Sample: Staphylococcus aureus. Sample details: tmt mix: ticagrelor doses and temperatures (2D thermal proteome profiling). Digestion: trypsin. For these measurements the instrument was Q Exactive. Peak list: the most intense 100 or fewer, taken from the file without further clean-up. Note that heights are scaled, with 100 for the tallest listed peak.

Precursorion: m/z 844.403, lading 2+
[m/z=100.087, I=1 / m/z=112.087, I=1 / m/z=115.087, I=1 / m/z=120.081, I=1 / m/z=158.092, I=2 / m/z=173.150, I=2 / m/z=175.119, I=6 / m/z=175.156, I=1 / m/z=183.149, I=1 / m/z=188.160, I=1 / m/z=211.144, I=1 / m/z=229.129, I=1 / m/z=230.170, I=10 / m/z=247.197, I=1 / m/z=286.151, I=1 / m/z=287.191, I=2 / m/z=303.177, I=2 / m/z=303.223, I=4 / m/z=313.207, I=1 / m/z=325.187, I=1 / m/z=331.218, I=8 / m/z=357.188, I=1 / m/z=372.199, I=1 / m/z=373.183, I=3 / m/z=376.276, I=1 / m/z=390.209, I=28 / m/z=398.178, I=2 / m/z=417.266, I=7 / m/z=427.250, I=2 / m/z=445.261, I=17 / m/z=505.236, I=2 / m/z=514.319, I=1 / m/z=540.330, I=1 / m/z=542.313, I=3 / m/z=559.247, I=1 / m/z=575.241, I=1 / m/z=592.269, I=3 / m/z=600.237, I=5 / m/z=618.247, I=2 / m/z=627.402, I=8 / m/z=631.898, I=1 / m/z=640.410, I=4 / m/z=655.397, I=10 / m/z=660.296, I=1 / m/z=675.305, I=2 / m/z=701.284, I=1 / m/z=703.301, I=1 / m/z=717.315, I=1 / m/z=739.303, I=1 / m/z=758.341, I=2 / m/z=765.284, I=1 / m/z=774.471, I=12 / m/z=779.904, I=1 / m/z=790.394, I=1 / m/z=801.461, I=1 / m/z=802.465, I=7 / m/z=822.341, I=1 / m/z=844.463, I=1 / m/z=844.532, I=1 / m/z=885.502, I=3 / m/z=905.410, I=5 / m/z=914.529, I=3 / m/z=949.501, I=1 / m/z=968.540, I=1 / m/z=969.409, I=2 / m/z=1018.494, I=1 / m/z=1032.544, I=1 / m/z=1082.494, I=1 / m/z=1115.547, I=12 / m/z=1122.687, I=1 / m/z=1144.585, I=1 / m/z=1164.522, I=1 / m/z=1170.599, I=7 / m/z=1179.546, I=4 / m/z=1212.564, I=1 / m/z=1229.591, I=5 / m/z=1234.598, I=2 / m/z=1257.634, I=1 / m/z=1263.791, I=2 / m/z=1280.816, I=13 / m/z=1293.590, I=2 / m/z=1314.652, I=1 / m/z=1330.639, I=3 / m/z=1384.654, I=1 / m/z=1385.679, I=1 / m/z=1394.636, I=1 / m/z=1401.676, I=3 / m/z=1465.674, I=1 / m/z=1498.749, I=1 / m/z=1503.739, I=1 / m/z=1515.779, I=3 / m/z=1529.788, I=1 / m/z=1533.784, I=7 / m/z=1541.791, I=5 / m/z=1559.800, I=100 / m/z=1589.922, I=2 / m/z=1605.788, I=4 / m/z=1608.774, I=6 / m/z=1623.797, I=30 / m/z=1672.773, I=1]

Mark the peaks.
y1 +R at 175.119, y3 +GA at 303.177, y4 +S at 390.209, y5 +D at 505.236, y6 +S at 592.269, y7 +M[Oxidation] at 739.303, b1 +[TMT6plex]-T at 331.218, b2 +N at 445.261, b3 +P at 542.313, b4 +I at 655.397, b5 +F at 802.465, b6 +M[Oxidation] at 949.501, y1-NH3 at 158.092, y2-NH3 at 229.129, y3-NH3 at 286.151, y4-H2O at 372.199, y4-NH3 at 373.183, y6-NH3 at 575.241, y7-CH4SO at 675.305, y8-CH4SO at 822.341, y9-CH4SO at 969.409, y10-CH4SO at 1082.494, y11-CH4SO at 1179.546, y12-CH4SO at 1293.590, b2-H2O at 427.250, b6-CH4SO at 885.502, b7-CH4SO at 1032.544, b9-CH4SO at 1234.598, a1 at 303.223, a2 at 417.266, a3 at 514.319, a4 at 627.402, a5 at 774.471, internal-NPI at 325.187, immonium R-NH3 at 112.087, immonium F at 120.081, whole tag at 230.170

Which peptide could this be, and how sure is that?
[TMT6plex]-TNPIFM[Oxidation]M[Oxidation]SDSGAR
Probability correct: 0.99

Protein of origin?
DNA-directed RNA polymerase subunit beta' (rpoC, P0C1T4), residues 727 to 739; the same sequence is also encoded elsewhere (other genes: 1).

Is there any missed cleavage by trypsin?
No.